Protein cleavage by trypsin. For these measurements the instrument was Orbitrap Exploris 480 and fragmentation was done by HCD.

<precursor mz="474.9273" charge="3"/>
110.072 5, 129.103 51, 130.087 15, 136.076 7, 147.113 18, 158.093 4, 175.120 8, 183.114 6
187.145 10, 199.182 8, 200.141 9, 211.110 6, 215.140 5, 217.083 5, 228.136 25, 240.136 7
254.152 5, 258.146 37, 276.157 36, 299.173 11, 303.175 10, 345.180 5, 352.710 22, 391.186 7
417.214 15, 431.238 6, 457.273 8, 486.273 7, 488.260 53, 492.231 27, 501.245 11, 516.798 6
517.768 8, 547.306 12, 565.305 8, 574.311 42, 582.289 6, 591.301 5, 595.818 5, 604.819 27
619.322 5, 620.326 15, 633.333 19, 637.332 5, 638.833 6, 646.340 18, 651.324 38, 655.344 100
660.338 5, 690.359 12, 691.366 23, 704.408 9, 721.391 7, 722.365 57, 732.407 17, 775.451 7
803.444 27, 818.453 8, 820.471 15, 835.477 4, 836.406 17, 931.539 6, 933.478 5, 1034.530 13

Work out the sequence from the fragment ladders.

Precursor: m/z 474.9273; charge: 3+; neutral mass: 1421.760 Da.

Take water plus a proton (19.018) as the start and read the y series from the C-terminus:
y1 147.113: +128.095 = K
y2 276.157: +129.044 = E
y3 391.186: +115.029 = D
y4 492.231: +101.045 = T
y5 620.326: +128.095 = K
y6 691.366: +71.040 = A
Subtracting the last y ion from MH+: 731.40 = a gap (residues unknown)

We read the b series from the N-terminus, starting from a proton (1.007):
b2 215.140: +214.133 = a mass that would fit L/I + T
b4 486.273: +271.133 = a mass that would fit D + R
b5 633.333: +147.060 = F
b6 732.407: +99.074 = V
b7 803.444: +71.037 = A
b8 931.539: +128.095 = K

Together the steps give {214.133}{271.133}FVAKTDEK, with each open stretch written as its mass.

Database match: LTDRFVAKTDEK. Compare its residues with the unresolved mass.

214.133 Da is LT, whose residues add up to 214.132.
271.133 Da is DR, whose residues add up to 271.128.
Total: 1421.751 Da calculated, 1421.760 Da from the precursor.

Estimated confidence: 99%
Identified fragments:
* 147.11 = y1 +K
* 276.16 = y2 +E
* 391.19 = y3 +D
* 492.23 = y4 +T
* 620.33 = y5 +K
* 691.37 = y6 +A
* 547.31 = y9++ +RFV
* 604.82 = y10++ +D
* 655.34 = y11++ +T
* 215.14 = b2 +LT
* 486.27 = b4 +DR
* 633.33 = b5 +F
* 732.41 = b6 +V
* 803.44 = b7 +A
* 931.54 = b8 +K
* 516.80 = b9++ +T
* 574.31 = b10++ +D
* 638.83 = b11++ +E
* 129.10 = y1-H2O
* 130.09 = y1-NH3
* 258.15 = y2-H2O
* 595.82 = y10-H2O++
* 646.34 = y11-H2O++
* 457.27 = b8-H2O++
* 565.31 = b10-H2O++
* 187.15 = a2
* 704.41 = a6
* 775.45 = a7
* 200.14 = int AK
* 217.08 = int TD
* 345.18 = int KTD
Apparently also in the isolation window: LNAYGANAR (2+, m/z 475.25): y1 175.12, b2 228.14, b3 299.17, y4 431.24, y5 488.26, y6 651.32, y7 722.37, y8 836.41